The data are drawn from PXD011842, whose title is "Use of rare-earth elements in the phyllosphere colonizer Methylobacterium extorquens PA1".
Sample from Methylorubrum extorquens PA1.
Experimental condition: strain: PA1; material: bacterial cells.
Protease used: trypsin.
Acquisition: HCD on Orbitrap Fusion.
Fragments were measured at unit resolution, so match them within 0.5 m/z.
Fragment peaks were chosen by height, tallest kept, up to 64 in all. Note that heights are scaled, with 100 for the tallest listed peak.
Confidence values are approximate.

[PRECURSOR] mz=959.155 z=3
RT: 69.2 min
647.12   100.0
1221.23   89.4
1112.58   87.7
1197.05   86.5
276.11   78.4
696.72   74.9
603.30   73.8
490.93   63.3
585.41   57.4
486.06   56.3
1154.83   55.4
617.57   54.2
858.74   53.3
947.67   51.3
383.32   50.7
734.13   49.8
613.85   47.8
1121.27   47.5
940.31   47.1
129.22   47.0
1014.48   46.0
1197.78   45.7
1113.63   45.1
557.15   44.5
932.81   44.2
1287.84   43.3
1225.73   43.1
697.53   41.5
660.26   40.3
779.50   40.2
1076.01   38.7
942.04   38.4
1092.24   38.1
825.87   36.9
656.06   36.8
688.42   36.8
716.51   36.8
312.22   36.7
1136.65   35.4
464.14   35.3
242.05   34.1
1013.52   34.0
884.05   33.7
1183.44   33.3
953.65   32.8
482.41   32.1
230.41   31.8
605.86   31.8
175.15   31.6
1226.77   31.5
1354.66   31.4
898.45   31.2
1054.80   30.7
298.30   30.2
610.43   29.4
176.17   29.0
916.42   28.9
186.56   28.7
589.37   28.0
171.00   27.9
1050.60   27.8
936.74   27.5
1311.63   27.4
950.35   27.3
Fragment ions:
m/z 175.15: y1
m/z 312.22: y2
m/z 383.32: y3
m/z 482.41: y4
m/z 1112.58: y9
m/z 1225.73: y10
m/z 734.13: y12^2+
m/z 589.37: y15^3+
m/z 1013.52: b9
m/z 656.06: b12^2+
m/z 825.87: b15^2+
m/z 940.31: b17^2+
m/z 1197.78: b21^2+
m/z 129.22: a1
m/z 276.11: a2
m/z 1113.63: y9 iso1
m/z 1226.77: y10 iso1
Candidate sequences:
#1 (+57.02)-VFTDAGEHVPVTVLQIDQC(+57.02)QVVAHR - 25%
Precursor neutral mass: 2874.443 Da